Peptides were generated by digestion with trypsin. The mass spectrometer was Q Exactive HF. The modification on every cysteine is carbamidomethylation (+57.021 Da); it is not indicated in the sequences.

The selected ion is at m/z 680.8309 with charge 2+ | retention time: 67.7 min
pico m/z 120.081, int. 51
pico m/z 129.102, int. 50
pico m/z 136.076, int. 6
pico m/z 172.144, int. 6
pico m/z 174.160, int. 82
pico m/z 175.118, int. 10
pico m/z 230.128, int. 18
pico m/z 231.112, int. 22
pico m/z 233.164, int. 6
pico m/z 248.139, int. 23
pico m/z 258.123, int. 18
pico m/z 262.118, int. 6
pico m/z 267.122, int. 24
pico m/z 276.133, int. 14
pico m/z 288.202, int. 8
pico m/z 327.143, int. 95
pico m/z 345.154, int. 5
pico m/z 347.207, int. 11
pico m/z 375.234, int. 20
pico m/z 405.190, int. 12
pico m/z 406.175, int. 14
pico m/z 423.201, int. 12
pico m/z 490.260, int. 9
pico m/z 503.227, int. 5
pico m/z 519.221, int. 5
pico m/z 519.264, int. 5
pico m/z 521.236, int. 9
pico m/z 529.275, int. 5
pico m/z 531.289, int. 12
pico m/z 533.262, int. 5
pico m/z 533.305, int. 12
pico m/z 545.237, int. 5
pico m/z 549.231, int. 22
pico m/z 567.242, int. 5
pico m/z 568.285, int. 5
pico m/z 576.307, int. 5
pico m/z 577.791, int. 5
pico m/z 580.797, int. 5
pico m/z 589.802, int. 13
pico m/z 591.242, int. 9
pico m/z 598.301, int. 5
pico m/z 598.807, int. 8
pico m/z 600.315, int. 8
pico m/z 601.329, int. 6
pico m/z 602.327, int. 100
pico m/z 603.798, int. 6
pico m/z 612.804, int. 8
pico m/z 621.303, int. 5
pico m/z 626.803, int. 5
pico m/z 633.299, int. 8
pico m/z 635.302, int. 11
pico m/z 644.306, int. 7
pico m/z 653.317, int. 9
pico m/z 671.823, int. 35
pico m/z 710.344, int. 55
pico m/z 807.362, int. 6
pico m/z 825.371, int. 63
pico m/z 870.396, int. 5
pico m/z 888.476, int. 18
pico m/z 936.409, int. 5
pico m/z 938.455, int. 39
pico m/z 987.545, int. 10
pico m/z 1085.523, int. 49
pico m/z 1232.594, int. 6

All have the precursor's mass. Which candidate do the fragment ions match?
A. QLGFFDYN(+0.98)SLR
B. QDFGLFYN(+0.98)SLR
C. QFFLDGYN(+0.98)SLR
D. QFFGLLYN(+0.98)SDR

Answer C: QFFLDGYN(+0.98)SLR.

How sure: 0.99
Fragment assignments: F immonium (120.081); Y immonium (136.076); y1 (175.118); a2 (248.139); b2-H2O (258.123); b2 (276.133); y2 (288.202); y3 (375.234); b3-H2O (405.190); b3-NH3 (406.175); b3 (423.201); y4 (490.260); b4-NH3 (519.264); b5-H2O (633.299); y5 (653.317); p-H2O++ (671.823); y6 (710.344); y7-H2O (807.362); y7 (825.371); y8 (938.455); y9 (1085.523); y10 (1232.594)